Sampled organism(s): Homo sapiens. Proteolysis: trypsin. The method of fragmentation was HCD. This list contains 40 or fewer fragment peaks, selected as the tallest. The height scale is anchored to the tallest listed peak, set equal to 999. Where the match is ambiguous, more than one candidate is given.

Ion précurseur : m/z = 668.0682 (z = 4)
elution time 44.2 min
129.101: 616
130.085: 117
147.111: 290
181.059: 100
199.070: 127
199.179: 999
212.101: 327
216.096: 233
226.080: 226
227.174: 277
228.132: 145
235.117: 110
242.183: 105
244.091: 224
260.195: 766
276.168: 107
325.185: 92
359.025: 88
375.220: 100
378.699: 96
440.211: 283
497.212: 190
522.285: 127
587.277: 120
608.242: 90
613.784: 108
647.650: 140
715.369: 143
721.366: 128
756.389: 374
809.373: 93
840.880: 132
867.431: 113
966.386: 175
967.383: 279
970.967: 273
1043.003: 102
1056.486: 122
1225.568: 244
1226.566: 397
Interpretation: ILNEDGSPNLDFKPEDQ[+0.9840]PHFDIK [fairly high]
Mods: deamidation on Q17 | Formula: C119H177N29O41 | Monoisotopic mass: 2668.2657 Da | Precursor mass error: -8.2 ppm | Explained intensity: 83% | Cleavages seen: 9 of 22 | Protein: Neudesin (NENF, Q9UMX5) | Observed mass: 2668.244 Da
Matched peaks:
* 129.101 = y1-H2O+
* 130.085 = y1-NH3+
* 147.111 = y1+
* 199.179 = a2+
* 212.101 = PN internal
* 216.096 = NE-CO internal
* 226.080 = NE-H2O internal
* 227.174 = b2+
* 228.132 = LN internal
* 235.117 = PH internal
* 242.183 = y2-H2O+
* 244.091 = NE internal
* 260.195 = y2+
* 276.168 = FK internal
* 325.185 = PNL internal
* 375.220 = y3+
* 378.699 = y6++
* 440.211 = PNLD internal
* 497.212 = PHFD internal
* 522.285 = y4+
* 587.277 = PNLDF internal
* 613.784 = y10++
* 647.650 = y16+++
* 715.369 = PNLDFK internal
* 756.389 = y6+
* 809.373 = b8-NH3+
* 867.431 = y7-H2O+
* 970.967 = y16++
* 1043.003 = y18++
* 1226.566 = y10+